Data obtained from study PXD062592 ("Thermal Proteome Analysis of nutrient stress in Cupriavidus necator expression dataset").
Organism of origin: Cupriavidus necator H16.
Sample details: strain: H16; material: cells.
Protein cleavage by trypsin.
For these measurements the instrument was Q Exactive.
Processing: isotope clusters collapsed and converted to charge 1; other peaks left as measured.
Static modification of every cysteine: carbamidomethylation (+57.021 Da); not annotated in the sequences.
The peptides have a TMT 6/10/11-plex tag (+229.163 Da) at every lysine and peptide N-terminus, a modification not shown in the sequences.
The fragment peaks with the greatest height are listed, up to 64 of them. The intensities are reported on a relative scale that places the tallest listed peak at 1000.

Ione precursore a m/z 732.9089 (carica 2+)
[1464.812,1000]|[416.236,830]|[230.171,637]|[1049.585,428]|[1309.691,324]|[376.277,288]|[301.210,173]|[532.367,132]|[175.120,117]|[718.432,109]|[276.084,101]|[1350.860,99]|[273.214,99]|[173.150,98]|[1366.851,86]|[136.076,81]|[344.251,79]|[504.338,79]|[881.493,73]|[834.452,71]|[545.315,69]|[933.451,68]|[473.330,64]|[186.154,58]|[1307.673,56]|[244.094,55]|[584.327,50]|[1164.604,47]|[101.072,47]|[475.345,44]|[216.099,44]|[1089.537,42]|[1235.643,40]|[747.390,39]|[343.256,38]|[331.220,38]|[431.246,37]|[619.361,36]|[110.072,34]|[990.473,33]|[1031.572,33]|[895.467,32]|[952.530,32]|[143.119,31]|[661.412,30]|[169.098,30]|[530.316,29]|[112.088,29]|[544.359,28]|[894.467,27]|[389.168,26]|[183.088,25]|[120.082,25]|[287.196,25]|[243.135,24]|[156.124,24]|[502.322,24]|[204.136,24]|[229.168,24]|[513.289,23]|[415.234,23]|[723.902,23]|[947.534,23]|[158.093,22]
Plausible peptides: {"ADPAYGEGVK": "secure"}
PTMs: only the fixed ones | Elemental formula: C60[13C]8H107N13[15N]2O20 | Calculated mass: 1463.8026 Da | Precursor error: +0.4 ppm | Matched intensity: 68% | Cleavages seen: 9 of 9 | Protein match: Catalase (katE1, Q0K737) | Protein positions: 465-474 | Taxon: Cupriavidus necator | Measured neutral mass: 1463.803 Da | Stretches of unproven order: none
Peak identities: [(136.076, "immonium Y"), (169.098, "int. PA"), (230.171, "whole tag"), (244.094, "int. GEG"), (273.214, "a1"), (301.210, "b1"), (376.277, "y1"), (416.236, "b2"), (475.345, "y2"), (513.289, "b3"), (532.367, "y3"), (584.327, "b4"), (661.412, "y4"), (718.432, "y5"), (723.902, "parent-H2O 2+"), (747.390, "b5"), (881.493, "y6"), (933.451, "b7"), (952.530, "y7"), (990.473, "b8"), (1031.572, "y8-H2O"), (1049.585, "y8"), (1089.537, "b9"), (1164.604, "y9"), (1464.812, "parent")]